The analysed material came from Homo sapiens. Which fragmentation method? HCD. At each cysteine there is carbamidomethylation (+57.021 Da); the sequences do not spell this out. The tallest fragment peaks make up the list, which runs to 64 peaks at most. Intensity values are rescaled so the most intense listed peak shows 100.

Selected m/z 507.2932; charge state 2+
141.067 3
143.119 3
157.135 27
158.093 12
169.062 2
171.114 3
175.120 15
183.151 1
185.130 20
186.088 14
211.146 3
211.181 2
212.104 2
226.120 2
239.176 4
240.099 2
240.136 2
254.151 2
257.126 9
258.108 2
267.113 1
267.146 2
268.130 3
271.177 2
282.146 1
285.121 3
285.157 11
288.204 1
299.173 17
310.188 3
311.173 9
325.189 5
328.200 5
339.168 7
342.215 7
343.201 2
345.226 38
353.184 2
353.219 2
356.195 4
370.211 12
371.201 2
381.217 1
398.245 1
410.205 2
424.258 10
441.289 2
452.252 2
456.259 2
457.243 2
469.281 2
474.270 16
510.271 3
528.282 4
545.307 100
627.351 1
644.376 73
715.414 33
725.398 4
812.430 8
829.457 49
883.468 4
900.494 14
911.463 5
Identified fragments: [(545.307, "y5"), (644.376, "y6"), (829.457, "y8"), (345.226, "y3"), (715.414, "y7"), (157.135, "a2"), (185.130, "b2"), (299.173, "b3"), (474.270, "y4"), (175.120, "y1"), (900.494, "y9"), (186.088, "AN internal"), (158.093, "y1-17"), (370.211, "b4"), (285.157, "NAV internal"), (257.126, "ANA internal"), (812.430, "y8-17"), (342.215, "a4"), (328.200, "y3-17"), (883.468, "y9-17"), (528.282, "y5-17"), (356.195, "ANAV internal"), (171.114, "AV internal"), (143.119, "AV-28 internal"), (452.252, "b5-17"), (456.259, "y4-18"), (271.177, "a3"), (258.108, "AEG internal"), (457.243, "y4-17"), (469.281, "b5"), (353.184, "b4-17"), (240.099, "AEG-18 internal"), (288.204, "y2"), (282.146, "b3-17"), (627.351, "y6-17")]
Candidate: LANAVAEGIR
Confidence in the match: very strong
Could also be: none close
Modified residues: none
Formula: C43H76N14O14
Calculated mass: 1012.5665 Da
Mass error: +5.2 ppm
Intensity explained: 85%
Protein match: Hepatitis A virus cellular receptor 2 (HAVCR2, Q8TDQ0)
Protein positions: 250-259
Species: Homo sapiens
Order not fixed by the main ion series: none